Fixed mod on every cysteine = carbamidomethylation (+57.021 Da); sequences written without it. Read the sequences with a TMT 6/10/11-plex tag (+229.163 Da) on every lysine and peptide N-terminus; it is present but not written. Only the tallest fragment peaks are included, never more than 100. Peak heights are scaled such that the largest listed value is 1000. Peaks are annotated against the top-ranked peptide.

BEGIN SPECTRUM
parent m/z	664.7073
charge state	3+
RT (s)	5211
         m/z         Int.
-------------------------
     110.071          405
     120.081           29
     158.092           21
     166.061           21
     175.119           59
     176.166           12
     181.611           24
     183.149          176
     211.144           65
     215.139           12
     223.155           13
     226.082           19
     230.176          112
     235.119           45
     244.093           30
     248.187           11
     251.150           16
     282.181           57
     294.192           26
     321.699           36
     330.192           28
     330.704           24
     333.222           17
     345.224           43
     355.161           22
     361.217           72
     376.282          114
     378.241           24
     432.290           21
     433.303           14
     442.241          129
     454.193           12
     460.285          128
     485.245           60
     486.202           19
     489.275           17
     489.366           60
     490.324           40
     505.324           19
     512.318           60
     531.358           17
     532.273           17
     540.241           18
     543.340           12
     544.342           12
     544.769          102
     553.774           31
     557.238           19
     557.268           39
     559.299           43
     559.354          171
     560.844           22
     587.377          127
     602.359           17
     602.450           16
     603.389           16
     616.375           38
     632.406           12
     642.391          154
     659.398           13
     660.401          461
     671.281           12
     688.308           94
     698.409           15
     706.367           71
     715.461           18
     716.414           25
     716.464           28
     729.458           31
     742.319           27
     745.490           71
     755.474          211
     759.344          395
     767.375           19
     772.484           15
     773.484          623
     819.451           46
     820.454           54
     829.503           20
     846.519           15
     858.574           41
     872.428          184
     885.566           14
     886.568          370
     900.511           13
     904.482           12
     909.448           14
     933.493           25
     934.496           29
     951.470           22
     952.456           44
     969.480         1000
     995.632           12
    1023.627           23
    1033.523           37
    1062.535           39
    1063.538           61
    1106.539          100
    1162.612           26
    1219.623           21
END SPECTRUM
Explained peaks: 175.119 [y1 +R]; 345.224 [y3 +GL]; 442.241 [y4 +D(-18.01)]; 557.268 [y5 +D]; 688.308 [y6 +M]; 759.344 [y7 +A]; 872.428 [y8 +I]; 969.480 [y9 +P]; 485.245 [y9++]; 1106.539 [y10 +H]; 553.774 [y10++]; 1219.623 [y11 +I]; 460.285 [b2 +MV]; 559.354 [b3 +V]; 660.401 [b4 +T]; 773.484 [b5 +L]; 886.568 [b6 +I]; 1023.627 [b7 +H]; 512.318 [b7++]; 560.844 [b8++ +P]; 158.092 [y1-NH3]; 540.241 [y5-NH3]; 671.281 [y6-NH3]; 742.319 [y7-NH3]; 951.470 [y9-H2O]; 952.456 [y9-NH3]; 544.769 [y10-H2O++]; 642.391 [b4-H2O]; 755.474 [b5-H2O]; 531.358 [a3]; 858.574 [a6]; 995.632 [a7]; 183.149 [internal-PI-CO]; 211.144 [internal-PI]; 215.139 [internal-TL]; 223.155 [internal-IH-CO]; 235.119 [internal-HP]; 251.150 [internal-IH]; 282.181 [internal-PIA]; 110.071 [immonium H]
Call: MVVTLIHPIAMDD(-18.01)GLR, probability 85%
Intensity explained: 75%; Bonds covered: 13 of 15; Species: Escherichia coli

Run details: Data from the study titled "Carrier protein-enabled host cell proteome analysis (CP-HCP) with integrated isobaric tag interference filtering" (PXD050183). The sample was prepared from Escherichia coli. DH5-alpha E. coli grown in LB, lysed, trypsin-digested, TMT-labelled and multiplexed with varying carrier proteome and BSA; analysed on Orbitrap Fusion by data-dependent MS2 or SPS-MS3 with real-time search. Sample conditions: strain: DH5-alpha; material: cell lysate digest; medium: LB broth. Cleavage enzyme: trypsin. Measured on Orbitrap Fusion (HCD).